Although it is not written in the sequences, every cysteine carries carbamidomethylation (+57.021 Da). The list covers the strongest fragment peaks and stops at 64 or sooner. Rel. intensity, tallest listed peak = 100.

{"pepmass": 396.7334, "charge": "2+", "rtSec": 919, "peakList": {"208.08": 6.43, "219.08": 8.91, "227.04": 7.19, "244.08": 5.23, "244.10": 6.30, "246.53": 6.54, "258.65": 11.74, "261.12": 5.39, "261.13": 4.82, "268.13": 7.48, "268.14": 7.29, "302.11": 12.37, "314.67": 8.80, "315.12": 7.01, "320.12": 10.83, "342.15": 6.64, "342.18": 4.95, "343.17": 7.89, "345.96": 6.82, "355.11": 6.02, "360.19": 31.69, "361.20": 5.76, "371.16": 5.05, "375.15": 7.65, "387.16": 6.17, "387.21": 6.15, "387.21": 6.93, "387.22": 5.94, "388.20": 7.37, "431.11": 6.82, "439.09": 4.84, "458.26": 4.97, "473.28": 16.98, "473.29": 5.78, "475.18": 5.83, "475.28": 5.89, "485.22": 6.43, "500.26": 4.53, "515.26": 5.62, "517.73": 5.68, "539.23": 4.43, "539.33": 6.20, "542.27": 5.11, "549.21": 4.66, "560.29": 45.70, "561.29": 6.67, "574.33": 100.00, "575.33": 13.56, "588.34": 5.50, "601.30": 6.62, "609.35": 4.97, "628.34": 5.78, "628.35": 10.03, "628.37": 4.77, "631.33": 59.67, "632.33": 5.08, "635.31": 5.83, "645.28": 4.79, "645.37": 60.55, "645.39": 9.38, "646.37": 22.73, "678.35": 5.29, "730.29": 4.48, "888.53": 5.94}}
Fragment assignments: 261.12 = y2 +NK, 360.19 = y3 +V, 473.28 = y4 +I, 574.33 = y5 +T, 645.37 = y6 +A, 219.08 = b2 +FA, 320.12 = b3 +T, 646.37 = b6 +IVN, 244.10 = y2-NH3, 342.15 = y3-H2O, 343.17 = y3-NH3, 302.11 = b3-H2O, 628.35 = b6-H2O or y6-NH3, 361.20 = y3 iso1, 575.33 = y5 iso1
Top hit: FATIVNK
How sure: very high, 99%
Chemical formula: C37H61N9O10
Calculated mass: 791.4541 Da
Source protein: Elongation factor 1-alpha (C1K9T9)

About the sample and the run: Species of origin: Euglena gracilis. Experimental condition: strain: NIES-48; material: cells; treatment: anaerobic (sealed, dark, no shaking, 2 days); medium: nitrogen-free modified Cramer-Myers medium pH 3.5; extract: K-epsilon-GG ubiquitin remnant peptide enrichment; method: timsTOF HT, 60 min gradient, DDA. Proteins were proteolysed with trypsin. Fragment m/z values are accurate only to about 0.5.